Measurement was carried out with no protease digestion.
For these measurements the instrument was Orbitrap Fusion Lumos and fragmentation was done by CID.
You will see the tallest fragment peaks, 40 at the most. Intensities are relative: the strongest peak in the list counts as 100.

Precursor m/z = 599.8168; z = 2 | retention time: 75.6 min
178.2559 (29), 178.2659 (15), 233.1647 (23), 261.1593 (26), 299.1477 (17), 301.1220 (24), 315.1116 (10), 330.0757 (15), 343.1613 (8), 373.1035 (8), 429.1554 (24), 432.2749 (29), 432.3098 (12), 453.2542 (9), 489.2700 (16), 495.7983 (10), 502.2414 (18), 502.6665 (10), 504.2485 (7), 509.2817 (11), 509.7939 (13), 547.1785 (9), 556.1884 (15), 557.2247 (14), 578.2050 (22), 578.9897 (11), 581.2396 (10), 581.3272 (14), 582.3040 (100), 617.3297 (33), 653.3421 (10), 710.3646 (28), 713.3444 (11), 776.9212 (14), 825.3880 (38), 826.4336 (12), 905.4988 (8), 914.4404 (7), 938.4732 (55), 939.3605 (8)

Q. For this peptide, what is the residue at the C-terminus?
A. The residue is tyrosine (Y).

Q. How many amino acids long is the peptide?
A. 10 residues long.

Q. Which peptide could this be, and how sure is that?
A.
1. FLLDGAPFRY, probability 99%

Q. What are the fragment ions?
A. 233.1647 (a2), 261.1593 (b2), 489.2700 (b4), 509.2817 (b9++), 582.3040 (y4), 617.3297 (b6), 653.3421 (y5), 710.3646 (y6), 825.3880 (y7), 938.4732 (y8)